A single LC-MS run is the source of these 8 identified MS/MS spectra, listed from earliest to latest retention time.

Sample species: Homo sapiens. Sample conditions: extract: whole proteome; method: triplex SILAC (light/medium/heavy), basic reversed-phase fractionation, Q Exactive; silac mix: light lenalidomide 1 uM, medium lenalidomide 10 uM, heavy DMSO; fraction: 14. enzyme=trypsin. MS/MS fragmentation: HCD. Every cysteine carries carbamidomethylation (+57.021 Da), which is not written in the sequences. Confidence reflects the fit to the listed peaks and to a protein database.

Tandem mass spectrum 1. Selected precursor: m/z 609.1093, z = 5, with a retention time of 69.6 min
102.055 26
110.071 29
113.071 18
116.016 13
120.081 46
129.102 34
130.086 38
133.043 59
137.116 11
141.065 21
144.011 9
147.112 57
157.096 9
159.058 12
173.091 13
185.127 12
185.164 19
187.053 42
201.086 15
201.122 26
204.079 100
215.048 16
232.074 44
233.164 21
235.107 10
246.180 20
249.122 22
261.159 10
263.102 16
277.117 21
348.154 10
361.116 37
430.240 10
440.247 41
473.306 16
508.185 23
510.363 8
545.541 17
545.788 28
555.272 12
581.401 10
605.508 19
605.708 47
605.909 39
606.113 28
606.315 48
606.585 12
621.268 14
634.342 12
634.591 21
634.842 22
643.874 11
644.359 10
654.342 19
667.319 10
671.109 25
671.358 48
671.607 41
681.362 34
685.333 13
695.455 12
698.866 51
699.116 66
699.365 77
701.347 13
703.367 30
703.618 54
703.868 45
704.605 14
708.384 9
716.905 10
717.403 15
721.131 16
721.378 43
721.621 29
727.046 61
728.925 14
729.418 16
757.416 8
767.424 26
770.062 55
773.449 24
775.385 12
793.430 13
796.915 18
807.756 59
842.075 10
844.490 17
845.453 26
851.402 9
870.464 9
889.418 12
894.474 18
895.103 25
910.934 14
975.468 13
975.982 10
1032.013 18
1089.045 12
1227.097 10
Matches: {"CAEFILEHGRNEEGIFRLPGQDNLVK": "99%"}
PTMs: only the fixed ones | Calculated monoisotopic mass: 3040.5189 Da
Fragment annotation: 102.055 (E immonium), 110.071 (H immonium), 120.081 (F immonium), 129.102 (y(1)-H2O), 130.086 (y(1)-NH3), 133.043 (a(1)), 147.112 (y(1)), 204.079 (a(2)), 232.074 (b(2)), 246.180 (y(2)), 348.154 (AEF internal), 361.116 (b(3)), 473.306 (y(4)), 508.185 (b(4)), 605.508 (precursor-H2O^5), 605.708 (precursor-NH3^5), 605.909 (precursor-NH3^5 iso1), 606.113 (precursor-NH3^5 iso2), 606.315 (precursor-NH3^5 iso3), 621.268 (b(5)), 681.362 (y(18)+++), 699.365 (y(6)-NH3), 727.046 (y(19)+++), 770.062 (y(20)+++), 793.430 (y(14)++), 807.756 (y(21)+++), 845.453 (y(22)+++), 870.464 (y(8)), 894.474 (y(23)+++)

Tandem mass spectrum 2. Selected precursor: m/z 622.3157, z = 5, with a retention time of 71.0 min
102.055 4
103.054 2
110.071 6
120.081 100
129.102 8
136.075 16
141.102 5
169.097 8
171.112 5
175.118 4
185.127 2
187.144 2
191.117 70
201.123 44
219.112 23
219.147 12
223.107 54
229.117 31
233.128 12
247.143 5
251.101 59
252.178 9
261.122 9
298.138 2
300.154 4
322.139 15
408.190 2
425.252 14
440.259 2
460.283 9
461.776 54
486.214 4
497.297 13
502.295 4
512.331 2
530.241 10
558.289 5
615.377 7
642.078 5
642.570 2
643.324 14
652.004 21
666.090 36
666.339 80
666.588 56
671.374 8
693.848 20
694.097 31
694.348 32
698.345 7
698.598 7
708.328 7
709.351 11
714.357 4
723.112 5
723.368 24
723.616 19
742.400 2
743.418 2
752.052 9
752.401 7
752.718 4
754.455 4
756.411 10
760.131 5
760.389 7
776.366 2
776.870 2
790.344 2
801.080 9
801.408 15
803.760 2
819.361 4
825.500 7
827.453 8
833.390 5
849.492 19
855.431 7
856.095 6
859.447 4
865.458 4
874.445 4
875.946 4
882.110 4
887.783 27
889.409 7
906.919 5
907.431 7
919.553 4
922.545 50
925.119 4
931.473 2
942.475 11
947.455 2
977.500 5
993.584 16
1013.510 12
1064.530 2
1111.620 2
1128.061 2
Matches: {"AFVEPYFKGDERETSLQNFPHIEVVR": "90%"}
PTMs: none | Calculated monoisotopic mass: 3106.5512 Da
Fragment annotation: 102.055 (E immonium), 110.071 (H immonium), 120.081 (F immonium), 136.075 (Y immonium), 175.118 (y(1)), 191.117 (a(2)), 219.112 (b(2)), 408.190 (PYF internal), 425.252 (y(7)++), 502.295 (y(4)), 615.377 (y(5)), 652.004 (y(16)+++), 708.328 (PYFKGD internal), 709.351 (y(18)+++), 752.052 (y(19)+++), 776.366 (b(13)-NH3++), 776.870 (b(13)-NH3++ iso1), 801.080 (y(20)+++), 801.408 (y(20)+++ iso1), 849.492 (y(7)), 855.431 (y(21)+++), 887.783 (y(22)+++), 977.500 (y(16)++)

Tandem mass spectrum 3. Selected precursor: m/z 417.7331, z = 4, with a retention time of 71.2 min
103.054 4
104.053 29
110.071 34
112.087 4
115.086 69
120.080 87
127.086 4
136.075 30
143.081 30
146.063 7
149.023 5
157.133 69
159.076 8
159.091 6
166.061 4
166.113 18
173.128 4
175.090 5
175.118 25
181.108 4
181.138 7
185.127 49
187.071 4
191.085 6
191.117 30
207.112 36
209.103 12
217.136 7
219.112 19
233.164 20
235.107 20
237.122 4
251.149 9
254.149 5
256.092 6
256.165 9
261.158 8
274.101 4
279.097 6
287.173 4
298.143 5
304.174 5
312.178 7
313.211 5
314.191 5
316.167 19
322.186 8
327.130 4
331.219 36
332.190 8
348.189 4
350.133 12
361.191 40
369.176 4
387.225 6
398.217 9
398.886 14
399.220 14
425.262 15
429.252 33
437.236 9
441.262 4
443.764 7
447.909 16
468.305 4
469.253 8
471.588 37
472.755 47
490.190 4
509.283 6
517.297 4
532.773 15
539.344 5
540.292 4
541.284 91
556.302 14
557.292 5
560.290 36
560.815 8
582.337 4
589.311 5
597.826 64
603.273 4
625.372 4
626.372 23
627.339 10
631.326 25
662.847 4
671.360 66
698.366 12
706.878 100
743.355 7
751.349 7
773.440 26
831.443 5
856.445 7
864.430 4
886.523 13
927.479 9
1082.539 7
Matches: {"AAIAFLHALWQDRR": "99%"}
PTMs: none | Calculated monoisotopic mass: 1666.9056 Da
Fragment annotation: 110.071 (H immonium), 112.087 (R-NH3 immonium), 115.086 (a(2)), 120.080 (F immonium), 143.081 (b(2)), 157.133 (AI-CO internal), 159.091 (W immonium), 166.113 (y(2)++), 175.118 (y(1)), 181.108 (HA-CO internal), 185.127 (AI internal), 191.117 (AF-CO internal), 209.103 (HA internal), 219.112 (AF internal), 233.164 (FL-CO internal), 251.149 (LH internal), 256.165 (b(3)), 261.158 (FL internal), 314.191 (y(2)-NH3), 322.186 (LHA internal), 331.219 (y(2)), 361.191 (y(8)+++), 398.217 (FLH internal), 398.886 (y(9)+++), 399.220 (y(9)+++ iso1), 437.236 (y(6)++), 447.909 (y(10)+++), 469.253 (AFLH internal), 471.588 (y(11)+++), 472.755 (y(7)++), 509.283 (y(12)+++), 532.773 (y(8)-NH3++), 541.284 (y(8)++), 589.311 (y(9)-NH3++), 597.826 (y(9)++), 662.847 (y(10)-NH3++), 671.360 (y(10)++), 698.366 (y(11)-NH3++), 706.878 (y(11)++), 743.355 (y(5)-NH3), 856.445 (y(6)-NH3), 927.479 (y(7)-NH3)

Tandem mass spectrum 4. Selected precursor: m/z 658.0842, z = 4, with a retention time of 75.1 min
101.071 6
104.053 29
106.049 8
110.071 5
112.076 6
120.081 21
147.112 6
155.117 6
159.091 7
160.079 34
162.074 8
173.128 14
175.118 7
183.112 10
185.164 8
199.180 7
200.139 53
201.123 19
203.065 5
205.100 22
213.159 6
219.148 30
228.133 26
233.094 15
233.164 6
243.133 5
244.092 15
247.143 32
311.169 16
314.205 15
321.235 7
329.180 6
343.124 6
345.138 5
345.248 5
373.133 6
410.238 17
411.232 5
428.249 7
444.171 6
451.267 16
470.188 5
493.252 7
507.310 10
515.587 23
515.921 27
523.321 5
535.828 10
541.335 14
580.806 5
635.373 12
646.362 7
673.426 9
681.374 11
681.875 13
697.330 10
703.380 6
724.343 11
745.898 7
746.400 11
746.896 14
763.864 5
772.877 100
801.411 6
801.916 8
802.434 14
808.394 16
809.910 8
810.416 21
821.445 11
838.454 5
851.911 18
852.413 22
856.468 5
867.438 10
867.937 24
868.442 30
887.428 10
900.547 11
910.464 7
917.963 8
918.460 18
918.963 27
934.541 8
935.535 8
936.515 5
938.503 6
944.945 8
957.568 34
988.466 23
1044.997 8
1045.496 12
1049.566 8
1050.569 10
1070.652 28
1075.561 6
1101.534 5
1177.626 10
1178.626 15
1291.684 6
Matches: {"NLTVILSDASAPGEGEHKIMDYIR": "99%"}
PTMs: none | Calculated monoisotopic mass: 2628.3218 Da
Fragment annotation: 104.053 (M immonium), 110.071 (H immonium), 175.118 (y(1)), 200.139 (a(2)), 228.133 (b(2)), 244.092 (GEG internal), 311.169 (b(3)-H2O), 314.205 (LTV internal), 329.180 (b(3)), 345.138 (DASA internal), 373.133 (GEGE internal), 410.238 (b(4)-H2O), 428.249 (b(4)), 451.267 (y(3)), 470.188 (PGEGE internal), 515.587 (y(13)+++), 515.921 (y(13)+++ iso1), 523.321 (b(5)-H2O), 541.335 (b(5)), 697.330 (y(5)), 724.343 (y(12)++), 763.864 (y(13)-H2O++), 772.877 (y(13)++), 801.411 (y(22)+++), 808.394 (y(14)++), 810.416 (y(6)), 838.454 (b(8)-H2O), 851.911 (y(15)++), 852.413 (y(15)++ iso1), 856.468 (b(8)), 887.428 (y(16)++), 910.464 (b(18)++), 938.503 (y(7)), 944.945 (y(17)++), 988.466 (y(18)++), 1044.997 (y(19)++), 1045.496 (y(19)++ iso1), 1075.561 (y(8)), 1101.534 (y(20)++)

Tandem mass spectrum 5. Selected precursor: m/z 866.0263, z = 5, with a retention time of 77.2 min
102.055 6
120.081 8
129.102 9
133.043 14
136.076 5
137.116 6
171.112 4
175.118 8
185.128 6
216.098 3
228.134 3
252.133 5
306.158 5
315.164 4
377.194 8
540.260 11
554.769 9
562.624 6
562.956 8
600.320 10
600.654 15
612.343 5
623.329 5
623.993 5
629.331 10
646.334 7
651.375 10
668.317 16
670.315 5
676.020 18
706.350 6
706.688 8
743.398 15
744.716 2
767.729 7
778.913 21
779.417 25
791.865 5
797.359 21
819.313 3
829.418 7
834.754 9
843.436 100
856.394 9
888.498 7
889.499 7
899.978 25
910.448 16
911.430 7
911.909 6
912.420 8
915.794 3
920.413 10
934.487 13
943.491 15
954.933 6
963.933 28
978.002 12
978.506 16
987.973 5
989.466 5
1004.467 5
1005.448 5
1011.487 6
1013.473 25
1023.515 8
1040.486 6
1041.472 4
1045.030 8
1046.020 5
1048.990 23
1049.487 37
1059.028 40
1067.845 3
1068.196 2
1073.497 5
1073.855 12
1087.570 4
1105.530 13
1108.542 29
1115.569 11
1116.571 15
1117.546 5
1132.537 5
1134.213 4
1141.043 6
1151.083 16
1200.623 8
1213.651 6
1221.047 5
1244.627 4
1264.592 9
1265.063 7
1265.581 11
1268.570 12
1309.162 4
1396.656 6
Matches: {"NLIRDNRVVYGGGAAEISCALAVSQEADKCPTLEQYAMR": "99%"}
PTMs: only the fixed ones | Calculated monoisotopic mass: 4325.0991 Da
Fragment annotation: 102.055 (E immonium), 133.043 (C(cam) immonium), 136.076 (Y immonium), 171.112 (AV internal), 175.118 (y(1)), 185.128 (AL internal), 216.098 (SQ internal), 228.134 (b(2)), 306.158 (y(2)), 315.164 (VSQ internal), 377.194 (y(3)), 540.260 (y(4)), 554.769 (y(9)++), 562.624 (b(16)+++), 562.956 (b(16)+++ iso1), 600.320 (b(17)+++), 600.654 (b(17)+++ iso1), 612.343 (b(5)), 629.331 (b(18)+++), 668.317 (y(5)), 706.350 (b(20)+++), 706.688 (b(20)+++ iso1), 743.398 (b(14)++), 767.729 (b(22)+++), 778.913 (b(15)++), 779.417 (b(15)++ iso1), 791.865 (y(13)++), 797.359 (y(6)), 843.436 (b(16)++), 856.394 (y(14)++), 899.978 (b(17)++), 910.448 (y(7)), 911.909 (y(15)-NH3++), 920.413 (y(15)++), 934.487 (b(18)-H2O++), 943.491 (b(18)++), 954.933 (y(16)-H2O++), 963.933 (y(16)++), 1004.467 (y(17)-H2O++), 1011.487 (y(8)), 1013.473 (y(17)++), 1023.515 (b(19)++), 1040.486 (y(18)-NH3++), 1048.990 (y(18)++), 1049.487 (y(18)++ iso1), 1059.028 (b(20)++), 1105.530 (y(19)++), 1108.542 (y(9)), 1115.569 (b(21)++), 1132.537 (y(20)-NH3++), 1141.043 (y(20)++), 1151.083 (b(22)++), 1200.623 (b(23)++), 1221.047 (y(21)++), 1264.592 (y(22)++), 1268.570 (y(10)), 1396.656 (y(11))

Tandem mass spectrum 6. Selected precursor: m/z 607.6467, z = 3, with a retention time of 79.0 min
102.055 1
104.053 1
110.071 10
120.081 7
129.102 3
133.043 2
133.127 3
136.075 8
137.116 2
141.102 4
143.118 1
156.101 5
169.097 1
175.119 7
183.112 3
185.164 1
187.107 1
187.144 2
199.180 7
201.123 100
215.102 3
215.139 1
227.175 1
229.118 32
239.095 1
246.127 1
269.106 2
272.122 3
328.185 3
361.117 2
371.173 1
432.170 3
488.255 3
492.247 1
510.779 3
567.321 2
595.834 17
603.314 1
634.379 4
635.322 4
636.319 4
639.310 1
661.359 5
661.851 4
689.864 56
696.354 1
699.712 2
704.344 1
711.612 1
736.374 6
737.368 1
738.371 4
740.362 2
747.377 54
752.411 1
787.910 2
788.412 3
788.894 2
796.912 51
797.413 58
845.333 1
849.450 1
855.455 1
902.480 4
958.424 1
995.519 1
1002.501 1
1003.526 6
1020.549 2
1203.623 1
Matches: {"DIVDGMGITGVEGVFRR": "99%"}
PTMs: none | Calculated monoisotopic mass: 1819.9251 Da
Fragment annotation: 102.055 (E immonium), 104.053 (M immonium), 120.081 (F immonium), 175.119 (y(1)), 187.107 (VD-CO internal), 187.144 (IT-CO internal), 201.123 (a(2)), 215.102 (VD internal), 215.139 (IT internal), 229.118 (b(2)), 272.122 (VDG internal), 328.185 (b(3)), 361.117 (DGMG internal), 510.779 (y(9)++), 567.321 (y(10)++), 595.834 (y(11)++), 634.379 (y(5)), 661.359 (y(12)++), 689.864 (y(13)++), 738.371 (y(14)-H2O++), 747.377 (y(14)++), 787.910 (y(15)-H2O++), 788.412 (y(15)-H2O++ iso1), 796.912 (y(15)++), 797.413 (y(15)++ iso1), 902.480 (y(8)-NH3), 1003.526 (y(9)-NH3), 1020.549 (y(9))

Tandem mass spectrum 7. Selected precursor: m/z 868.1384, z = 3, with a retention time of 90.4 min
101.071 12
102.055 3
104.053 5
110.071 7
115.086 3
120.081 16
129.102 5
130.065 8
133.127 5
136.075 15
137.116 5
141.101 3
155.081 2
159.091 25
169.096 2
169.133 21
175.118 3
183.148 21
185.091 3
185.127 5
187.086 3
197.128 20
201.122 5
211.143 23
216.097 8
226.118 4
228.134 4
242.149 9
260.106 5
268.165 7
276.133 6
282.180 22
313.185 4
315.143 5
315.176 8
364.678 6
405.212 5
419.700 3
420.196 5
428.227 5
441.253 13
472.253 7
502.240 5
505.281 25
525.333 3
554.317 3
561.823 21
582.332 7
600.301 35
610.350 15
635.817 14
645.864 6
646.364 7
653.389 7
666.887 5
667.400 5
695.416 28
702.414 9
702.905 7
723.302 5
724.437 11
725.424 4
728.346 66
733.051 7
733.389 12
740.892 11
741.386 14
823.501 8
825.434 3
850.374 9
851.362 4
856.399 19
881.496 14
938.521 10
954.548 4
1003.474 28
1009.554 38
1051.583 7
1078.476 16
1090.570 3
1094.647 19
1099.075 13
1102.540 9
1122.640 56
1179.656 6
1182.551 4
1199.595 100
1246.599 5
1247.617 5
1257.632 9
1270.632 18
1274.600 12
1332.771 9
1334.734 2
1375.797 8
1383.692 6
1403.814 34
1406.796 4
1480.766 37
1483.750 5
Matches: {"ASRPGLLWQLPLAPVFQPTSHMR": "99%"}
PTMs: none | Calculated monoisotopic mass: 2601.4002 Da
Fragment annotation: 101.071 (Q immonium), 104.053 (M immonium), 110.071 (H immonium), 120.081 (F immonium), 141.101 (AP-CO internal), 155.081 (PG internal), 159.091 (W immonium), 169.096 (AP internal), 169.133 (PV-CO internal), 175.118 (y(1)), 183.148 (LP-CO internal), 185.127 (LA internal), 197.128 (PV internal), 211.143 (LP internal), 226.118 (QP internal), 242.149 (QL internal), 268.165 (PGL internal), 276.133 (FQ internal), 282.180 (PLA internal), 315.143 (WQ internal), 315.176 (b(3)), 364.678 (y(6)++), 419.700 (y(7)-H2O++), 420.196 (y(7)-NH3++), 428.227 (LWQ internal), 441.253 (b(8)++), 472.253 (PVFQ internal), 502.240 (y(8)++), 505.281 (b(9)++), 561.823 (b(10)++), 582.332 (b(6)), 600.301 (y(10)++), 610.350 (b(11)++), 635.817 (y(11)++), 666.887 (b(12)++), 695.416 (b(7)), 702.414 (b(13)++), 728.346 (y(6)), 740.892 (y(13)++), 856.399 (y(7)), 881.496 (b(8)), 1003.474 (y(8)), 1009.554 (b(9)), 1094.647 (a(10)), 1102.540 (y(9)), 1122.640 (b(10)), 1199.595 (y(10)), 1270.632 (y(11)), 1332.771 (b(12)), 1403.814 (b(13)), 1480.766 (y(13))

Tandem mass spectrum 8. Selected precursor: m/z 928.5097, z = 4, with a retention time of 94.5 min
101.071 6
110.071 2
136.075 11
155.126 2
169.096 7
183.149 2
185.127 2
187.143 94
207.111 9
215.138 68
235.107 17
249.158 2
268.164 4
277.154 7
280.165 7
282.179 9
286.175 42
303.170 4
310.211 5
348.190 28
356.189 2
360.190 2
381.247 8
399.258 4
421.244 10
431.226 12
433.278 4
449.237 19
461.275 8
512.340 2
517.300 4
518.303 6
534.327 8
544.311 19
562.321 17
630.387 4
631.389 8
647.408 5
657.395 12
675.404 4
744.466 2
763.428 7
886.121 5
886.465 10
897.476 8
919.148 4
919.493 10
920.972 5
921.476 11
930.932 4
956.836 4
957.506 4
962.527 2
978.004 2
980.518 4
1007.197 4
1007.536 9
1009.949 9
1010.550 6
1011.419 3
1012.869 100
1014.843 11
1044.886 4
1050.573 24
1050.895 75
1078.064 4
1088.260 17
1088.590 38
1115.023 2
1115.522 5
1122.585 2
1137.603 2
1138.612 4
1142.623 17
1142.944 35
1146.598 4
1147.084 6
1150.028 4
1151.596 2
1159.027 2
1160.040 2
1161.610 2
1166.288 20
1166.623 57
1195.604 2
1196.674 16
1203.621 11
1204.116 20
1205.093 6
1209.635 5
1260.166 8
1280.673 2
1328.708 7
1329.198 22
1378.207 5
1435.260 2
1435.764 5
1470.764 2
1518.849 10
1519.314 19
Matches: {"TLAYLLPAIVHINHQPYLERGDGPICLVLAPTR": "90%"}
PTMs: only the fixed ones | Calculated monoisotopic mass: 3710.0130 Da
Fragment annotation: 101.071 (Q immonium), 110.071 (H immonium), 136.075 (Y immonium), 169.096 (PA internal), 185.127 (LA internal), 187.143 (a(2)), 207.111 (AY-CO internal), 215.138 (b(2)), 235.107 (AY internal), 249.158 (YL-CO internal), 268.164 (b(3)-H2O), 277.154 (YL internal), 282.179 (LPA internal), 286.175 (b(3)), 348.190 (LAY internal), 356.189 (y(3)-NH3), 381.247 (PAIV internal), 421.244 (a(4)), 431.226 (b(4)-H2O), 449.237 (b(4)), 461.275 (LAYL internal), 518.303 (PAIVH internal), 534.327 (a(5)), 544.311 (b(5)-H2O), 562.321 (b(5)), 631.389 (PAIVHI internal), 647.408 (a(6)), 657.395 (b(6)-H2O), 675.404 (b(6)), 886.121 (y(23)+++), 919.148 (y(24)+++), 956.836 (y(25)+++), 980.518 (y(26)+++), 1012.869 (y(27)+++), 1050.573 (y(28)+++), 1078.064 (y(19)++), 1088.260 (y(29)+++), 1088.590 (y(29)+++ iso1), 1137.603 (y(20)-H2O++), 1142.623 (y(30)+++), 1146.598 (y(20)++), 1166.288 (y(31)+++), 1166.623 (y(31)+++ iso1), 1196.674 (y(11)), 1203.621 (y(21)++), 1204.116 (y(21)++ iso1), 1260.166 (y(22)++), 1328.708 (y(23)++), 1378.207 (y(24)++), 1519.314 (b(27)-H2O++)